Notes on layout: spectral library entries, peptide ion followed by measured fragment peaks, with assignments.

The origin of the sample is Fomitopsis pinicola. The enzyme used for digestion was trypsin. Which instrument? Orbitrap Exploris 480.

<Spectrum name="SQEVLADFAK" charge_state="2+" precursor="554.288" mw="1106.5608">
<MZ>120.081 129.102 130.087 136.076 147.113 159.092 175.120 181.061 187.144 199.070 202.083 215.139 216.097 226.536 226.568 258.423 260.140 274.187 345.141 446.242 480.243 535.296 551.288 603.308 620.292 664.368 711.062 763.440 790.388 891.432 892.463 894.440</MZ>
<intensity>347 495 118 167 311 161 356 278 1000 177 241 286 602 961 651 100 126 197 210 108 169 249 217 220 121 314 106 268 157 469 501 312</intensity>
<label>"immonium F" "y1-18" "y1-17" "" "y1" "" "" "" "" "b2-17" "" "" "b2" "" "" "" "" "" "b3" "" "y4" "" "y5" "" "" "y6" "" "y7" "" "" "y8" ""</label>
</Spectrum>
Match probability: 99%